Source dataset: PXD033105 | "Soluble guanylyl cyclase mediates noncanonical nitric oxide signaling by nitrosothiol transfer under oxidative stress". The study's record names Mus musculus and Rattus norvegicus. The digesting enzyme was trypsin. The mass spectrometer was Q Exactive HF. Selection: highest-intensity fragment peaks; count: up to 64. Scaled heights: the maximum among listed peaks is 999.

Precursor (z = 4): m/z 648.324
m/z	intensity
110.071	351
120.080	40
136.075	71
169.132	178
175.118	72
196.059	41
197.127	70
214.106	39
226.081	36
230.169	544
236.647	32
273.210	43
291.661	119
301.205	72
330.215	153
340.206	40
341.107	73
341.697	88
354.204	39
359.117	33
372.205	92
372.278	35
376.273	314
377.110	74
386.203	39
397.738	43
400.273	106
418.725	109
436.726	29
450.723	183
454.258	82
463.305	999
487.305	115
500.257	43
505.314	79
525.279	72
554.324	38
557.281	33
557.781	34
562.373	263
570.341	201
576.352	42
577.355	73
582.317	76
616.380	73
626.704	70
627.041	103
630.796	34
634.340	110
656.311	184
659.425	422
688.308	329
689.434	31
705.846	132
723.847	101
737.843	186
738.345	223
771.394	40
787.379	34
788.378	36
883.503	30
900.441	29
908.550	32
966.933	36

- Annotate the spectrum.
  110.071 imm. H | 169.132 PV-CO internal | 197.127 PV internal | 230.169 cleaved tag | 273.210 a1+ | 301.205 b1+ | 330.215 y4++ | 341.107 END-H2O internal | 359.117 END internal | 372.278 a2+ | 376.273 y1+ | 377.110 NM[Oxidation]D internal | 386.203 b5++ | 400.273 b2+ | 450.723 b6++ | 463.305 y2+ | 487.305 b3+ | 500.257 b7++ | 557.281 b8++ | 557.781 b8++ M+1 | 562.373 y3+ | 570.341 b4-CH4SO+ | 630.796 b9++ | 634.340 b4+ | 659.425 y4+ | 688.308 b10++ | 737.843 b11++ | 738.345 b11++ M+1 | 771.394 b5+ | 787.379 b12++ | 900.441 b6+

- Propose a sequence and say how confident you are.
  [TMT6plex]-AVSM[Oxidation]HEVNM[Oxidation]DVVENDPVSK[TMT6plex]
How sure: 0.99